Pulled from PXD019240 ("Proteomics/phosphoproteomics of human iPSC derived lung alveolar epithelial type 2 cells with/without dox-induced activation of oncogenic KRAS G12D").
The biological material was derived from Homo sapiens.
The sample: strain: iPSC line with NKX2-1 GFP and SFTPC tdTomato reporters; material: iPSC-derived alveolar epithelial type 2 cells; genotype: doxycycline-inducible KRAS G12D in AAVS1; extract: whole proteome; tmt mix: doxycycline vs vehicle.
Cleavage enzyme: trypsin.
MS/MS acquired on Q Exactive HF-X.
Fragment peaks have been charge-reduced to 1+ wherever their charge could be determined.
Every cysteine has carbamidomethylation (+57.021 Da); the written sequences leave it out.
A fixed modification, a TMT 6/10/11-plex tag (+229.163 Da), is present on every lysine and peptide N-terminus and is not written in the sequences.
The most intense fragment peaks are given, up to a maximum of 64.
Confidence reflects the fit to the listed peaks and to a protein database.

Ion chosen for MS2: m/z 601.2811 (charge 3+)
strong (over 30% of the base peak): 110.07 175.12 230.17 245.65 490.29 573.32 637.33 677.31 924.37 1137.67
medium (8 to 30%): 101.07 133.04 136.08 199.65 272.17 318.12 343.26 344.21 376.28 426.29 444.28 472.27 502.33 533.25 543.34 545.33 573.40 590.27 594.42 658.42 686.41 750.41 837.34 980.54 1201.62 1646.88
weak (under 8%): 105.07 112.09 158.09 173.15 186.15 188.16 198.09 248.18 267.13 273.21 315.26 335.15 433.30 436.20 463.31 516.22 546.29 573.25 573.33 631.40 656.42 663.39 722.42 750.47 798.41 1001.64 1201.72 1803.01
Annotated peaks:
y1 +R	175.12
y2 +C	335.15
y3 +T	436.20
y4 +P	533.25
y4 2+	267.13
y5 +G	590.27
y6 +S	677.31
y7 +C	837.34
y8 +S	924.37
b1 +L	343.26
b2 +M(ox)	490.29
b3 +M(ox)	637.33
b4 +L	750.41
y1-NH3	158.09
y2-NH3	318.12
y4-NH3	516.22
y5-NH3	573.25
b2-CH4SO	426.29
b3-CH4SO	573.33
b4-CH4SO	686.41
a1	315.26
a4	722.42
immonium Q	101.07
immonium R-NH3	112.09
immonium C(cam)	133.04
intact tag	230.17
Proposed sequence: LM(ox)M(ox)LQSCSGPTCR
P(correct): 99%
Modifications: oxidation on M2 and oxidation on M3; Monoisotopic mass: 1800.8194 Da; Mass error: +1.2 ppm; Cleavages seen: 12 of 12; Organism: Homo sapiens; Measured neutral mass: 1800.821 Da; Order not shown by the fragments: none